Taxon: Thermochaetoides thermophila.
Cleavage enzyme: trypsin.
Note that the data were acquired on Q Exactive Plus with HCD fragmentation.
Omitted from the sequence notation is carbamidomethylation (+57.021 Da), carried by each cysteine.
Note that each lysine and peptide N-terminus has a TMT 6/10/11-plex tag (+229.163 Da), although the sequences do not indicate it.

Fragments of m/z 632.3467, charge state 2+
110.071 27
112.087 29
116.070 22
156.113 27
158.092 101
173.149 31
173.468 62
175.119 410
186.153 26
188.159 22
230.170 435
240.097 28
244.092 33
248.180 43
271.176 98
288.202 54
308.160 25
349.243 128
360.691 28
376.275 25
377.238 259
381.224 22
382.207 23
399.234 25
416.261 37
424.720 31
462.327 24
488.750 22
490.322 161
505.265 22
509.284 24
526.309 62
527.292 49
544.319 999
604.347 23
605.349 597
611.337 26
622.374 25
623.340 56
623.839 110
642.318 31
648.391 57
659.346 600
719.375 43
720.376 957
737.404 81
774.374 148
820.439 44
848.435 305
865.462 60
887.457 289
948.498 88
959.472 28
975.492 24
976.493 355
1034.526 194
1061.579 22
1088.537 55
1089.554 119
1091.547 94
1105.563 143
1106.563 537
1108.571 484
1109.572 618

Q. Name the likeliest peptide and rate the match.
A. FLDDQQIR (99%)

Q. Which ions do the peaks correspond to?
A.
R-NH3 immonium 112.087
y1-NH3 158.092
y1 175.119
whole tag 230.170
int. DQ 244.092
y2-NH3 271.176
y2 288.202
a1 349.243
b1 377.238
y3-NH3 399.234
y3 416.261
a2 462.327
b2 490.322
y4-H2O 526.309
y4-NH3 527.292
y4 544.319
b3 605.349
parent-H2O++ 623.340
parent-NH3++ 623.839
y5-NH3 642.318
y5 659.346
b4 720.376
y6 774.374
a5 820.439
b5 848.435
y7 887.457
a6 948.498
b6-NH3 959.472
b6 976.493

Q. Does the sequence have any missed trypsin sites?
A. No site was missed.

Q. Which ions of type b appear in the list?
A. b1, b2, b3, b4, b5 and b6.

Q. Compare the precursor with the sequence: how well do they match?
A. m/z (calc) = 632.3484; error = -2.6 ppm.